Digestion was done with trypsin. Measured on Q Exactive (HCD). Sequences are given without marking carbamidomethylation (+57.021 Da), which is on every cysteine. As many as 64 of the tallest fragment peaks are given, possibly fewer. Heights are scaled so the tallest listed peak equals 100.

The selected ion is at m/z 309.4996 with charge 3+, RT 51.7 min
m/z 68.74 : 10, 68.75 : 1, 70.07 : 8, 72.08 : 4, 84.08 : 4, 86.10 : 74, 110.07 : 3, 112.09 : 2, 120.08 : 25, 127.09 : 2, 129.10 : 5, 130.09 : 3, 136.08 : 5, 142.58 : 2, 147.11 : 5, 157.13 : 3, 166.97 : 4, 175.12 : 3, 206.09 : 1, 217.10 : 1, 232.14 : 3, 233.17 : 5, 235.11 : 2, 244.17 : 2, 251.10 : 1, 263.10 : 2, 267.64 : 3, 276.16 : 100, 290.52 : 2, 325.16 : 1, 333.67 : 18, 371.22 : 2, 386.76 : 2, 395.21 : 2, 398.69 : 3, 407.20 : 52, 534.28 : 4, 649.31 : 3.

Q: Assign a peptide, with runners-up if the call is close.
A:
1. LFDYRGR: very high, 98%

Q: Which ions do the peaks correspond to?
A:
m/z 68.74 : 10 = ?, 68.75 : 1 = ?, 70.07 : 8 = ?, 72.08 : 4 = ?, 84.08 : 4 = ?, 86.10 : 74 = imm L/I, 110.07 : 3 = ?, 112.09 : 2 = imm R-NH3, 120.08 : 25 = imm F, 127.09 : 2 = ?, 129.10 : 5 = ?, 130.09 : 3 = ?, 136.08 : 5 = imm Y, 142.58 : 2 = ?, 147.11 : 5 = ?, 157.13 : 3 = ?, 166.97 : 4 = ?, 175.12 : 3 = y1, 206.09 : 1 = ?, 217.10 : 1 = ?, 232.14 : 3 = y2, 233.17 : 5 = a2, 235.11 : 2 = int FD-CO, 244.17 : 2 = ?, 251.10 : 1 = ?, 263.10 : 2 = int FD, 267.64 : 3 = y4-NH3 2+, 276.16 : 100 = y4 2+, 290.52 : 2 = ?, 325.16 : 1 = y5-NH3 2+, 333.67 : 18 = y5 2+, 371.22 : 2 = y3-NH3, 386.76 : 2 = ?, 395.21 : 2 = ?, 398.69 : 3 = y6-NH3 2+, 407.20 : 52 = y6 2+, 534.28 : 4 = y4-NH3, 649.31 : 3 = y5-NH3.

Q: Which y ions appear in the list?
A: y1, y2, y4, y5 and y6.